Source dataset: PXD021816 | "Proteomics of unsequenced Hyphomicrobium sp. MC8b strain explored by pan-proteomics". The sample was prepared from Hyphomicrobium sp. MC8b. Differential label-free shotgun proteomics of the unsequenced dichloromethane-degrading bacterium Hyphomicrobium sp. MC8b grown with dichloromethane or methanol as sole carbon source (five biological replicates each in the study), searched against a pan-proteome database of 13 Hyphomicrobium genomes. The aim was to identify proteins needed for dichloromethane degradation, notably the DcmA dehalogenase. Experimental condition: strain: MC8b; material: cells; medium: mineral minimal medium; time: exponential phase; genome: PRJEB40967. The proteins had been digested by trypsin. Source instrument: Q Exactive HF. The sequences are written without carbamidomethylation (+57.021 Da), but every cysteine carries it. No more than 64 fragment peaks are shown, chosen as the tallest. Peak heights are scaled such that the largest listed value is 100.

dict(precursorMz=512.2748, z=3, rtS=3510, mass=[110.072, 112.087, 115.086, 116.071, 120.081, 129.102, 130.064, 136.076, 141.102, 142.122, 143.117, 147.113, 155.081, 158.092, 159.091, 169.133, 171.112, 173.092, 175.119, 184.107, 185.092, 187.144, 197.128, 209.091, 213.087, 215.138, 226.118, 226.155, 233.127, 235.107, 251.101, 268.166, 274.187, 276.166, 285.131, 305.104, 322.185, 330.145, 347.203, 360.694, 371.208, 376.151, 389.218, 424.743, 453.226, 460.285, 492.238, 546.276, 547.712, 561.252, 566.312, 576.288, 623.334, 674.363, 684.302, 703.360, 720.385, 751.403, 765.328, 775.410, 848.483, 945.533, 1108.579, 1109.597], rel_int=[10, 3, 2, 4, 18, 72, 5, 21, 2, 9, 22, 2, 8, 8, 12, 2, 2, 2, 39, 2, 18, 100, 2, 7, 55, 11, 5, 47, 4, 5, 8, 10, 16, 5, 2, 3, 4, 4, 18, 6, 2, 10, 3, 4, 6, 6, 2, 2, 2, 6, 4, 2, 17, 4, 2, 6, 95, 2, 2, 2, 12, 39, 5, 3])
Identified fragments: 175.119 -> y(1) +R; 322.185 -> y(2) +F; 453.226 -> y(3) +M; 566.312 -> y(4) +I; 623.334 -> y(5) +G; 720.385 -> y(6) +P; 360.694 -> y(6)++; 848.483 -> y(7) +K; 424.743 -> y(7)++; 945.533 -> y(8) +P; 215.138 -> b(2) +TI; 158.092 -> y(1)-NH3; 703.360 -> y(6)-NH3; 197.128 -> b(2)-H2O; 187.144 -> a(2); 143.117 -> int GI-CO; 155.081 -> int PG; 171.112 -> int GI; 185.092 -> int PD-CO; 213.087 -> int PD; 226.155 -> int PK; 268.166 -> int PGI; 376.151 -> int PDY; 389.218 -> int YPK; 546.276 -> int PGIMF; 112.087 -> Imm-R-NH3; 120.081 -> Imm-F; 136.076 -> Imm-Y
Putative peptide: TIPDYPKPGIMFR (99%)
Modified residues: none
Elemental formula: C72H111N17O18S
Theoretical neutral mass: 1533.8014 Da
Matched intensity: 70%
Cleavages seen: 9 of 12
Observed mass: 1533.803 Da
Stretches of unproven order: T1-I2, P3-Y5